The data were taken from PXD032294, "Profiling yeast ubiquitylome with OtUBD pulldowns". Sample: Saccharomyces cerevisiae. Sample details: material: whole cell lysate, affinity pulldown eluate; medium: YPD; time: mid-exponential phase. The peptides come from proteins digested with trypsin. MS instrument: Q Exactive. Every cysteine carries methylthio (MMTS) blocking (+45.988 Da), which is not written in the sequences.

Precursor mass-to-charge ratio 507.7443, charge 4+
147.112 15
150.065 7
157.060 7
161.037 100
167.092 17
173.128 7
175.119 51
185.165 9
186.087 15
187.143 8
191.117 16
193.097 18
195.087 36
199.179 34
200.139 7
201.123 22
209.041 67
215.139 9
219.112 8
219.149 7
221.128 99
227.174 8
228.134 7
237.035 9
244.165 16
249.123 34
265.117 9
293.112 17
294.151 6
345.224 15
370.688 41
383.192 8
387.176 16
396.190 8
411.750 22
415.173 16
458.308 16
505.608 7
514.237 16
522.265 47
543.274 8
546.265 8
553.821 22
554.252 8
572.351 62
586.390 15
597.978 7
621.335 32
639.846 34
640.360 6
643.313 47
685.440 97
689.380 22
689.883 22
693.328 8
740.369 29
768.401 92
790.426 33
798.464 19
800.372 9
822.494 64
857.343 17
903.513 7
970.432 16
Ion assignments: 175.12 = y_1 +R, 345.22 = y_3 +AV, 458.31 = y_4 +I, 572.35 = y_5 +N, 685.44 = y_6 +L, 822.49 = y_7 +H, 411.75 = y_7++, 553.82 = y_10++ +GNI, 639.85 = y_12++ +GD, 689.38 = y_13++ +V, 505.61 = y_14+++ +H, 597.98 = y_17+++ +GYG, 237.04 = b_2 +SC, 209.04 = a_2, 415.17 = internal-GYGH, 689.88 = y_13++ 13C
Rank 1: SCGYGHVGDGNIHLNIAVR
Reliability: 99%
Modifications: only the fixed ones
Chemical formula: C85H134N28O26S2
Calculated monoisotopic mass: 2026.9465 Da
Matched intensity: 34%
Backbone bonds with an ion: 11 of 18
Protein's organism: Saccharomyces cerevisiae